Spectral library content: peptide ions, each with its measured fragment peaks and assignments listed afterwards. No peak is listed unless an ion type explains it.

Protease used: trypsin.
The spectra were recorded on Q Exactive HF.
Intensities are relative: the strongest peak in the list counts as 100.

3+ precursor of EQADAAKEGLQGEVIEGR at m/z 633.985
175.1190,60% y1
232.1398,68% y2
240.0977,100% b2-18
258.1077,58% b2
286.1408,17% internal GEV
311.1331,16% b3-18
361.1825,25% y3
426.1633,25% b4-18
474.2647,57% y4
573.3340,48% y5
702.3759,19% y6
742.3707,23% y7-17
759.4005,78% y7
870.4380,20% y8-17
887.4582,24% y8
1000.5449,18% y9
1057.5510,46% y10
1186.5856,29% y11
Confidence: almost certain, 99%

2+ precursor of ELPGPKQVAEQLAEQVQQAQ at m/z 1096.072
129.0660,23% y1-18
130.0501,42% y1-17
147.0764,100% y1
200.1039,34% y2-18
201.0873,50% y2-17
215.1385,45% a2
218.1140,58% y2
243.1343,21% b2
328.1621,83% y3-18
329.1450,73% y3-17
346.1726,31% y3
356.1944,52% internal QVQ
427.2269,16% internal VQQA
428.2107,14% internal QVAE
442.2319,21% internal AEQL
456.2203,60% y4-18
457.2093,30% y4-17
474.2271,22% y4
484.2529,13% internal QVQQ
684.3390,15% y6-17
732.4027,12% b7-18
750.4114,13% b7
849.4796,30% b8
920.5182,24% b9
1049.5732,35% b10
1177.6182,23% b11
1290.7007,24% b12
1361.7411,14% b13
Confidence: almost certain, 98%